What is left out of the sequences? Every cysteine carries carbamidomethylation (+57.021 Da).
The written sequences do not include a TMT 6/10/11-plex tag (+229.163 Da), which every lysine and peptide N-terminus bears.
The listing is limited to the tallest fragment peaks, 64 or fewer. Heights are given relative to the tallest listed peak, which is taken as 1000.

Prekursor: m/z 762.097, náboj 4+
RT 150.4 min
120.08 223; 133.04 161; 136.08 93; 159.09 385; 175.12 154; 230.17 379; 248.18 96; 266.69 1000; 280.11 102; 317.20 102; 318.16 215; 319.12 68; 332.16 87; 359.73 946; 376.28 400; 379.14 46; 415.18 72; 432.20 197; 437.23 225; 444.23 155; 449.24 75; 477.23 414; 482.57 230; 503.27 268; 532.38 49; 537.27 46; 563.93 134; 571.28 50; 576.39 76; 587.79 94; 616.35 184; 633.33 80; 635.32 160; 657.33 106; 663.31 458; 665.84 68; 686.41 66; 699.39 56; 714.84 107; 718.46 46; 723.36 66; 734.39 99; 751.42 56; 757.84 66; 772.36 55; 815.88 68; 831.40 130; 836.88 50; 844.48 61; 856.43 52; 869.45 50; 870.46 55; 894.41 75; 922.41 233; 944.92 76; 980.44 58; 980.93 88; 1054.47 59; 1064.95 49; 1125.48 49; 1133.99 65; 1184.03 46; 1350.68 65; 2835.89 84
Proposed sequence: SCWVCFATDEDDRTAEWVRPCR
Conf.: 99%
Backbone bonds with an ion: 12 of 21
Identified fragments:
120.08 223 (imm F); 133.04 161 (imm C(cam)); 136.08 93 (?); 159.09 385 (imm W); 175.12 154 (y1); 230.17 379 (intact tag); 248.18 96 (?); 266.69 1000 (?); 280.11 102 (?); 317.20 102 (b1); 318.16 215 (?); 319.12 68 (?); 332.16 87 (?); 359.73 946 (?); 376.28 400 (?); 379.14 46 (internal-CFA); 415.18 72 (y3-NH3); 432.20 197 (y3); 437.23 225 (y6++); 444.23 155 (y10+++); 449.24 75 (a2); 477.23 414 (b2); 482.57 230 (y11+++); 503.27 268 (?); 532.38 49 (?); 537.27 46 (y8++); 563.93 134 (y13+++); 571.28 50 (y4-NH3); 576.39 76 (?); 587.79 94 (y9++); 616.35 184 (?); 633.33 80 (?); 635.32 160 (a3); 657.33 106 (y10-NH3++); 663.31 458 (b3); 665.84 68 (y10++); 686.41 66 (?); 699.39 56 (?); 714.84 107 (y11-NH3++); 718.46 46 (?); 723.36 66 (y11++); 734.39 99 (?); 751.42 56 (?); 757.84 66 (precursor-NH3++++); 772.36 55 (y12-NH3++); 815.88 68 (?); 831.40 130 (?); 836.88 50 (y13-NH3++); 844.48 61 (?); 856.43 52 (y6-NH3); 869.45 50 (?); 870.46 55 (?); 894.41 75 (a5); 922.41 233 (b5); 944.92 76 (y15-NH3++); 980.44 58 (y16-NH3++); 980.93 88 (y16-NH3++ iso1); 1054.47 59 (?); 1064.95 49 (?); 1125.48 49 (?); 1133.99 65 (y18-NH3++); 1184.03 46 (?); 1350.68 65 (?); 2835.89 84 (?)

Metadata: The sample material stems from Homo sapiens. Peptides were generated by digestion with trypsin. Note that the data were acquired on Q Exactive with HCD fragmentation.